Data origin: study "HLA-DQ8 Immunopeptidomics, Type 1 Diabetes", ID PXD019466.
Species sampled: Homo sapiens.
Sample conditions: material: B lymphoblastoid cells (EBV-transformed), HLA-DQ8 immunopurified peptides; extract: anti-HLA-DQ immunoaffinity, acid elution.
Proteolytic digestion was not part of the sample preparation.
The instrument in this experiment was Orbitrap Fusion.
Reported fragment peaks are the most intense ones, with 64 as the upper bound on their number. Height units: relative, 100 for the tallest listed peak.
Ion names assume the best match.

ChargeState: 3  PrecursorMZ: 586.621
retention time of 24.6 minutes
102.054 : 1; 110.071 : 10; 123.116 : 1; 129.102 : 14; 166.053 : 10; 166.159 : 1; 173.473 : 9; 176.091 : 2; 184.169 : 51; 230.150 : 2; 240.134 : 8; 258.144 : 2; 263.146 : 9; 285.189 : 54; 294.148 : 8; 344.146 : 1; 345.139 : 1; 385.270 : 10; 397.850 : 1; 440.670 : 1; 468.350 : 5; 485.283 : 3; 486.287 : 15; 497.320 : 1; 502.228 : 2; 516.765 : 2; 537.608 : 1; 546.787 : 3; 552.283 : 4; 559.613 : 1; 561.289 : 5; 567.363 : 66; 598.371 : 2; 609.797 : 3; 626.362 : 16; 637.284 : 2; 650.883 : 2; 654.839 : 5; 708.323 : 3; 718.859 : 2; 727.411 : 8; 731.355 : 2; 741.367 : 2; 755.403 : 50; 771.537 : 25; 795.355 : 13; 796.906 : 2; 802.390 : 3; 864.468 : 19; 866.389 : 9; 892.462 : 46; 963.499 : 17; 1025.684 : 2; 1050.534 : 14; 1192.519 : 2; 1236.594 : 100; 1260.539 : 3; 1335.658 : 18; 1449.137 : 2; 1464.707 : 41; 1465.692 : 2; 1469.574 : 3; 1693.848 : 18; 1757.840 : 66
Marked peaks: 166.053 y1+ +M[Oxidation], 294.148 y2+ +K, 637.284 y5+ +DVE, 708.323 y6+ +A, 795.355 y7+ +S, 866.389 y8+ +A, 502.228 y9++ +H, 497.320 b4+, 626.362 b5+ +E, 755.403 b6+ +E, 892.462 b7+ +H, 963.499 b8+ +A, 1050.534 b9+ +S, 561.289 b10++ +A, 1236.594 b11+ +D, 1335.658 b12+ +V, 1464.707 b13+ +E, 796.906 b14++ +K, 230.150 y2-CH4SO+, 731.355 y7-CH4SO+, 802.390 y8-CH4SO+, 516.765 b9-H2O++, 552.283 b10-H2O++, 609.797 b11-H2O++, 598.371 a5+, 727.411 a6+, 864.468 a7+, 1757.840 prec+, 240.134 internal-EK-H2O, 258.144 internal-EK, 344.146 internal-DVE, 345.139 internal-ASAD, 102.054 imm(E), 110.071 imm(H)
Peptide call: IRNIEEHASADVEKM[Oxidation] (prob. 99%)
Monoisotopic mass: 1756.8414 Da; Bond coverage: 11 of 14; Source protein: Ras-related protein Rab-8A (RAB8A, P61006); Protein positions: 103-117; Species: Homo sapiens; Residues whose order the peaks leave open: I1-I4